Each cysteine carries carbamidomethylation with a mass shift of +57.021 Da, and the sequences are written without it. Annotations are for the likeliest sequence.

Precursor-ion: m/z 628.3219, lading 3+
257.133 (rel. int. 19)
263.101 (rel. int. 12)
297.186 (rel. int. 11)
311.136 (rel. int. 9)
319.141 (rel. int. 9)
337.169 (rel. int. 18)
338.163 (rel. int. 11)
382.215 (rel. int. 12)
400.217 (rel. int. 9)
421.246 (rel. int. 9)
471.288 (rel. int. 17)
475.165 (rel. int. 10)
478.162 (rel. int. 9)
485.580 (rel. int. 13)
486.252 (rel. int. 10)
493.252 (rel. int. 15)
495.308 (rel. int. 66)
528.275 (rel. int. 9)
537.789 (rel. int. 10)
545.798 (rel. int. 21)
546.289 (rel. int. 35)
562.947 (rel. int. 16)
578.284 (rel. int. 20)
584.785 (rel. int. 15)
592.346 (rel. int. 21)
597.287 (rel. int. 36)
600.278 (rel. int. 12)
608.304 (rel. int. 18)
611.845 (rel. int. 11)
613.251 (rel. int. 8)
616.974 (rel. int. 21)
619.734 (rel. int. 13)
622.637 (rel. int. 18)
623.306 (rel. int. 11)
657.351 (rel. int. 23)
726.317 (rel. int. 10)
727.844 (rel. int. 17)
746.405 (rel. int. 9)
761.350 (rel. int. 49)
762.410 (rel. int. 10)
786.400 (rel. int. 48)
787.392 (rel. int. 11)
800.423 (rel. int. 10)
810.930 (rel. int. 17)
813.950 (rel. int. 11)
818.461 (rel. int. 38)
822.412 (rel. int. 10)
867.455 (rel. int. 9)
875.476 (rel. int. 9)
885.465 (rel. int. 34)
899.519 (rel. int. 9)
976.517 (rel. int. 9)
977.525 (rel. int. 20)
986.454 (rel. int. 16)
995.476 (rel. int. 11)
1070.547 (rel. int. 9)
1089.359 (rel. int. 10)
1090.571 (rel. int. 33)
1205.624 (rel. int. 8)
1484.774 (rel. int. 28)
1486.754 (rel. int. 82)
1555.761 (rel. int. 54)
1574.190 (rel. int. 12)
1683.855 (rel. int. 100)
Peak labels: y5 = 657.351; y6 +E = 786.400; y7 +V = 885.465; y9 +GQ = 1070.547; y13 = 1484.774; y16 +GAA = 1683.855; y7-H2O = 867.455; y10-NH3²⁺ = 584.785; b4-NH3 = 311.136; precursor-NH3³⁺ = 622.637
ID: AQGAASLVDGQVEVM[+15.9949]VHR
Chance of being right: 90%
Modifications: oxidation on M15
Molecular formula: C78H131N25O27S
Theoretical neutral mass: 1881.9367 Da
Intensity explained: 23%
Backbone bonds with an ion: 6 of 17
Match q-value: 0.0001
Measured neutral mass: 1881.944 Da
Probably co-isolated: RLPQPPEGTNF, charge 2, m/z 628.32; its peaks: b4 = 495.308; y7 = 761.350; b7 = 818.461; b8 = 875.476; b10 = 1090.571

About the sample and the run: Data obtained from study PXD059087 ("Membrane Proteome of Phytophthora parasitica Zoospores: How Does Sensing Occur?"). Source species: Phytophthora nicotianae. Sample conditions: material: zoospore flagella membrane fraction; time: zoospore stage; medium: V8 liquid medium, then 2% water agar for 7 days, zoospores released in water; extract: membrane-enriched (Mem-PER), SDS-PAGE gel band in-gel tryptic digest. The peptides come from proteins digested with trypsin. Instrument of acquisition: timsTOF Pro.